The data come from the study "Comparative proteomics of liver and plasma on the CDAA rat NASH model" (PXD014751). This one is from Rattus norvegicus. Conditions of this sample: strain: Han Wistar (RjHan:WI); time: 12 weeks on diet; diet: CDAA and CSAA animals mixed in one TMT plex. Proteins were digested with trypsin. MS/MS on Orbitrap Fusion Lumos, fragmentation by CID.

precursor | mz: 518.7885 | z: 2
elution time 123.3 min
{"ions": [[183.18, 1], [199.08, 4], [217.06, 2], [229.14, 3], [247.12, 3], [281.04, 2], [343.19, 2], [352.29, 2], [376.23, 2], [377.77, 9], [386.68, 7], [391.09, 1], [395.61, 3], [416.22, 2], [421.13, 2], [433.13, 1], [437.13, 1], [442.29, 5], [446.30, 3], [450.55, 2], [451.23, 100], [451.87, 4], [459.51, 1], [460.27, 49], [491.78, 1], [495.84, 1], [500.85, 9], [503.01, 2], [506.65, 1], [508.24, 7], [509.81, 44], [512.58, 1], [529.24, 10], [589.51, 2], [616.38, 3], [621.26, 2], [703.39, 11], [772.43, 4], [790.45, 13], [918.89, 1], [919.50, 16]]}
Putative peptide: [+229.1629]-SVISSSEV
Confidence: near certain
Runners-up: n/a
Modifications: a TMT 6/10/11-plex tag on the N-terminus
Intensity explained: 16%
Protein match: Saccharopine dehydrogenase-like oxidoreductase (Sccpdh, Q6AY30)
Position in protein: 422-429
Observed mass: 1035.562 Da
Stretches of unproven order: S1-I3
Peak annotations: y5 = 508.24, b4 = 616.38, b5 +S = 703.39, b6 +S = 790.45, b7 +E = 919.50, b6-H2O = 772.43